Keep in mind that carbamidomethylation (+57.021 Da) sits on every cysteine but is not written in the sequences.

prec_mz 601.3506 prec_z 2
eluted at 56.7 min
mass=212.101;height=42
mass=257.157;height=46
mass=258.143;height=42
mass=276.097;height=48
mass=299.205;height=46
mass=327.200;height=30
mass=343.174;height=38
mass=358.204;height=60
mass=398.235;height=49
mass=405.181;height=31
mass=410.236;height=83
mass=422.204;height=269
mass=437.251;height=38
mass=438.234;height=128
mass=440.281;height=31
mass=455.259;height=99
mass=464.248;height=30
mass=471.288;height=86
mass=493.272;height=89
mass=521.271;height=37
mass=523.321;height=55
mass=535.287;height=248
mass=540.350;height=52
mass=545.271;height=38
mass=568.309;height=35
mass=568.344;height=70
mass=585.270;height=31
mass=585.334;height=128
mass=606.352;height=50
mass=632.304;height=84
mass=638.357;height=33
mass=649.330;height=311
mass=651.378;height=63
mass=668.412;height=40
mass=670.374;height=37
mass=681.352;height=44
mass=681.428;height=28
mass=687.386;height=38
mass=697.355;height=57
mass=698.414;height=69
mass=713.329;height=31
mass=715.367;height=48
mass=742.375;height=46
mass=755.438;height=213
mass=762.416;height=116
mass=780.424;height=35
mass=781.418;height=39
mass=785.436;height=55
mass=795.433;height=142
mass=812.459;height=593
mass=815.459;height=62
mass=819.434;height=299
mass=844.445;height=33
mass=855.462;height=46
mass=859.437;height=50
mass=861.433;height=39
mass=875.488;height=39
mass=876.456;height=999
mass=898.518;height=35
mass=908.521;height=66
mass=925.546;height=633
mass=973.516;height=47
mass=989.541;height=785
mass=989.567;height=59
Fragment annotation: 257.157 (y2-H2O) | 258.143 (y2-NH3) | 358.204 (y3-CH4SO) | 398.235 (int. GLNL) | 405.181 (y3-NH3) | 422.204 (y3) | 440.281 (b5) | 471.288 (y4-CH4SO) | 535.287 (y4) | 585.334 (y5-CH4SO) | 632.304 (y5-NH3) | 649.330 (y5) | 698.414 (y6-CH4SO) | 755.438 (y7-CH4SO) | 762.416 (y6) | 812.459 (y8-CH4SO) | 819.434 (y7) | 859.437 (y8-NH3) | 876.456 (y8) | 925.546 (y9-CH4SO) | 989.541 (y9)
Leading candidate: VILGGLNLM[Oxidation]QK, very strong, 99%
PTMs: oxidation on M9 | Matched intensity: 70% | Bond coverage: 7 of 10 | Observed mass: 1200.687 Da | Residues the ladder does not order: V1-I2, M9-K11

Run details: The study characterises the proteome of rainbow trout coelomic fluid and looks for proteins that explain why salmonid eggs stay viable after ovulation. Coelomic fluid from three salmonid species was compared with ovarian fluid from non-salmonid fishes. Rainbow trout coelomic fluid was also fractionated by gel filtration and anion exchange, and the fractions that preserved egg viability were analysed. Digest: trypsin. The instrument was timsTOF Pro.